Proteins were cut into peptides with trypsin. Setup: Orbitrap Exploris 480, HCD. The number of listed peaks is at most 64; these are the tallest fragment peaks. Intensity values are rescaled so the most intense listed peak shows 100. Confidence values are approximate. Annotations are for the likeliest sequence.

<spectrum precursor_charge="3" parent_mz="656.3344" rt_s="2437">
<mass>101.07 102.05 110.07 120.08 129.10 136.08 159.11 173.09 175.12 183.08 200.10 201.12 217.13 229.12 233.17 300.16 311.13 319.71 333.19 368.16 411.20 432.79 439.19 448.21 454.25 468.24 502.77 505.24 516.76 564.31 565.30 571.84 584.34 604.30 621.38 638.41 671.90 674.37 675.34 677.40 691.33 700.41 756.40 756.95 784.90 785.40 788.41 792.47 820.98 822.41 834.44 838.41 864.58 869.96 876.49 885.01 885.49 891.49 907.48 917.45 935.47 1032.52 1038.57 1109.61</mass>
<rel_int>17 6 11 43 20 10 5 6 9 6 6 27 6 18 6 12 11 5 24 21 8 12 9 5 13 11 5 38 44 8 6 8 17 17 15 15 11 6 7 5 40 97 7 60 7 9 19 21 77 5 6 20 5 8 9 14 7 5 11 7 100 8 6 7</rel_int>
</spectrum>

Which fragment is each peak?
[(110.07, "imm H"), (120.08, "imm F"), (136.08, "imm Y"), (175.12, "y1"), (233.17, "a2"), (333.19, "y3"), (448.21, "y4"), (468.24, "b7++"), (505.24, "y5"), (516.76, "b8++"), (565.30, "b9++"), (604.30, "y6"), (674.37, "b5"), (691.33, "y7"), (788.41, "b6"), (838.41, "y8"), (907.48, "a7"), (917.45, "b7-H2O"), (935.47, "b7"), (1032.52, "b8")]

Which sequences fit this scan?
  FILHYNFPPFSVGDTGR - 99%

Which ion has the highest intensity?
The annotation at m/z 935.47 is b7, which stands for the first 7 residues (FILHYNF), charge 1+.